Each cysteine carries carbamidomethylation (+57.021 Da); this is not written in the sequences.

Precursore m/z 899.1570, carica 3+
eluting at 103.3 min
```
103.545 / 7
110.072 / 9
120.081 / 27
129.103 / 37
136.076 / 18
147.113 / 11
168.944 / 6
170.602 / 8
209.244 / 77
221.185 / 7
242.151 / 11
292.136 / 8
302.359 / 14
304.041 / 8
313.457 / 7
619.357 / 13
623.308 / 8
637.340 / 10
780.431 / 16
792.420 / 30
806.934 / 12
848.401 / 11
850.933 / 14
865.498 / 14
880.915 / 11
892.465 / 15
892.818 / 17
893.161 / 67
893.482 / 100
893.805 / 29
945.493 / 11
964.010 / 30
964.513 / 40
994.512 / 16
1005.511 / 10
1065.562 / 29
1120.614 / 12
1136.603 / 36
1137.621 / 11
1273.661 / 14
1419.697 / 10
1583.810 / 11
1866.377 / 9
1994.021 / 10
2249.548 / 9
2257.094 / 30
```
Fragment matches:
619.357 → y5
865.498 → y7
994.512 → y8
1065.562 → y9
1136.603 → y10
1273.661 → y11
637.340 → y11++
1583.810 → y14
792.420 → y14++
964.010 → y17++
1120.614 → y20++
780.431 → b14++
806.934 → b15-H2O++
893.161 → prec-H2O+++
893.482 → prec-NH3+++
110.072 → immonium H
120.081 → immonium F
964.513 → y17++ isotope
Proposed sequence: KLN(+0.98)VNAKPFVPNVHAAEFVPSFLR
Assignment confidence: medium, 70%
Next best: KLNVN(+0.98)AKPFVPNVHAAEFVPSFLR (very low, 15%)
Localization is not certain.
Source protein: Eukaryotic peptide chain release factor GTP-binding subunit ERF3B (GSPT2, Q8IYD1)
Neutral mass: 2694.449 Da

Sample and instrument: Origin (species): Homo sapiens. Experimental condition: material: cultured breast cancer cells. The proteins underwent trypsin digestion. Fragmentation was done with HCD.